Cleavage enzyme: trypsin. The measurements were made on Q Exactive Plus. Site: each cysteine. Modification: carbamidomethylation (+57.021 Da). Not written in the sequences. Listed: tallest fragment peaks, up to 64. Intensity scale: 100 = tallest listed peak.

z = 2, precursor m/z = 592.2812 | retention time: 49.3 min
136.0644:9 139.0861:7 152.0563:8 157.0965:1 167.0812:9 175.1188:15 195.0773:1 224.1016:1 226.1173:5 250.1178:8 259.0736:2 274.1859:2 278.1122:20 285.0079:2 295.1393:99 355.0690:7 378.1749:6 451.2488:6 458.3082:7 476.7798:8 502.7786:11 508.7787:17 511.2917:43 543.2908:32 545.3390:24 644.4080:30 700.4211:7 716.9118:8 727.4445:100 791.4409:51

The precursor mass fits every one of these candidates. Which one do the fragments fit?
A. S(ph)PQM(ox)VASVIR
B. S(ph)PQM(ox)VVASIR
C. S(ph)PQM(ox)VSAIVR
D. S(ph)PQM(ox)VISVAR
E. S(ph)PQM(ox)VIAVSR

The answer is C. Count the b and y ions that match: 5 for A, 5 for B, 7 for C, 5 for D and 5 for E.

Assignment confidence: 0.99
Explained peaks:
| m/z | ion |
|---|---|
| 167.0812 | b2-H3PO4 |
| 175.1188 | y1 |
| 226.1173 | int(PQ) |
| 274.1859 | y2 |
| 295.1393 | b3-H3PO4 |
| 451.2488 | y8-H2O++ |
| 458.3082 | y4 |
| 476.7798 | y9-CH4SO++ |
| 508.7787 | y9++ |
| 543.2908 | prec-H3PO4++ |
| 545.3390 | y5 |
| 644.4080 | y6 |
| 727.4445 | y7-CH4SO |
| 791.4409 | y7 |